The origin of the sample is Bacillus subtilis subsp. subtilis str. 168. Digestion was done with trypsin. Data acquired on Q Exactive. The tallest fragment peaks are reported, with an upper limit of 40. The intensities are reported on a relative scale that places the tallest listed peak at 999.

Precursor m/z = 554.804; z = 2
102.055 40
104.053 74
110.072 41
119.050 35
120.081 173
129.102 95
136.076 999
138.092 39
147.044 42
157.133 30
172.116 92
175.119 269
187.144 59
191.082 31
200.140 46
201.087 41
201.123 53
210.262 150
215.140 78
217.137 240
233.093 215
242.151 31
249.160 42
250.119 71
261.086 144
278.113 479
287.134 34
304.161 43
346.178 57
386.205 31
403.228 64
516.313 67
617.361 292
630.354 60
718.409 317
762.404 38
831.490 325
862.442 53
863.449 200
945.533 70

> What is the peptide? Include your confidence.
YNLTTLVER, probability 99%

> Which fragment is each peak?
mz,ion
102.055,imm(E)
136.076,imm(Y)
175.119,y1
187.144,internal-LT-CO
215.140,internal-LT
250.119,a2
261.086,b2-NH3
278.113,b2
287.134,y2-NH3
304.161,y2
386.205,y3-NH3
403.228,y3
516.313,y4
617.361,y5
718.409,y6
831.490,y7
945.533,y8

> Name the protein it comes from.
Riboflavin biosynthesis protein RibBA (ribBA, P17620), residues 198 to 206.

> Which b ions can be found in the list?
b2.

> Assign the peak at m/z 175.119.
That peak, m/z 175.119, is y1: the last residue (R), charge 1+.

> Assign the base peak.
That peak, m/z 136.076, is imm(Y): the immonium ion of tyrosine.